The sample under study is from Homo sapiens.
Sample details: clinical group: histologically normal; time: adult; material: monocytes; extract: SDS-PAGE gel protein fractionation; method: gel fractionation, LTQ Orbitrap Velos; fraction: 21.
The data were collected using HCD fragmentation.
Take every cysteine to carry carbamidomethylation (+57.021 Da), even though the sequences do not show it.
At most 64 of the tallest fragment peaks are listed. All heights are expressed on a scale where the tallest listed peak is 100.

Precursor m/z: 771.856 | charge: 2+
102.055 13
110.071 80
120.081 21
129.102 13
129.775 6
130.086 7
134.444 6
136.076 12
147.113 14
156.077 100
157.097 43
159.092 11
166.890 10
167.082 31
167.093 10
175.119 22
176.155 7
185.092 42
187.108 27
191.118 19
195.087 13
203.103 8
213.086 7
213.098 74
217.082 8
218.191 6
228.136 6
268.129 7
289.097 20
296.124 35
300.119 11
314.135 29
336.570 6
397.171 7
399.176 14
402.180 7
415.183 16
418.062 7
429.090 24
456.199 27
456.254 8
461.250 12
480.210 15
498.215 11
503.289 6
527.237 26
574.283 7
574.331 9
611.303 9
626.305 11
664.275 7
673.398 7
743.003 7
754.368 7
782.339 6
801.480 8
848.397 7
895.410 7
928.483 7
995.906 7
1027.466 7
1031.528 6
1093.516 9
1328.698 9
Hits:
  PSETTLCQVAGWGH: 0.99
Chemical formula: C66H99N19O22S
Matched intensity: 62%
Bond coverage: 10 of 13
Fragment annotation:
102.055 13 E immonium
110.071 80 H immonium
120.081 21 ?
129.102 13 ?
129.775 6 ?
130.086 7 ?
134.444 6 ?
136.076 12 ?
147.113 14 ?
156.077 100 y1
157.097 43 a2
159.092 11 W immonium
166.890 10 ?
167.082 31 b2-H2O
167.093 10 ?
175.119 22 ?
176.155 7 ?
185.092 42 b2
187.108 27 ?
191.118 19 ?
195.087 13 y2-H2O
203.103 8 TT internal
213.086 7 ?
213.098 74 y2
217.082 8 SE internal
218.191 6 ?
228.136 6 QV internal
268.129 7 ?
289.097 20 CQ internal
296.124 35 b3-H2O
300.119 11 ?
314.135 29 b3
336.570 6 ?
397.171 7 b4-H2O
399.176 14 y3
402.180 7 LCQ internal
415.183 16 b4
418.062 7 ?
429.090 24 ?
456.199 27 y4
456.254 8 ?
461.250 12 ?
480.210 15 ?
498.215 11 b5-H2O
503.289 6 ?
527.237 26 y5
574.283 7 ?
574.331 9 ?
611.303 9 b6-H2O
626.305 11 y6
664.275 7 ?
673.398 7 ?
743.003 7 ?
754.368 7 y7
782.339 6 ?
801.480 8 ?
848.397 7 ?
895.410 7 ?
928.483 7 ?
995.906 7 ?
1027.466 7 ?
1031.528 6 ?
1093.516 9 ?
1328.698 9 ?